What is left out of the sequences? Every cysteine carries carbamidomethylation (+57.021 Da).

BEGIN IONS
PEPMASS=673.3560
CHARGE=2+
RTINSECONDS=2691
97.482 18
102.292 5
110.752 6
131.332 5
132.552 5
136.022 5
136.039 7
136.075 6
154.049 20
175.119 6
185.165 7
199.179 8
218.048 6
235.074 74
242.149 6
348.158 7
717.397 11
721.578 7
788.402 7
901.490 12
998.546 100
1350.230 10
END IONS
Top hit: SM(ox)IPLQDTPSIK
ID confidence: 90%
Mods: oxidation on M2 | Calculated mass: 1344.6959 Da | Precursor error: +1.1 ppm | Share of listed intensity explained: 61% | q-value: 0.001 | Stretches of unproven order: S1-M2, Q6-K12
Labelled peaks: {"y9": 998.55, "b2": 235.07, "y8": 901.49, "y7": 788.40, "b3": 348.16, "int. LQ": 242.15}

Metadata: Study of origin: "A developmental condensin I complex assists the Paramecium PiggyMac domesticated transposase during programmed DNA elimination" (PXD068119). In terms of species, the sample is from Paramecium tetraurelia. The protein sample was treated with trypsin for digestion. Tandem mass spectra were obtained on timsTOF Pro 2.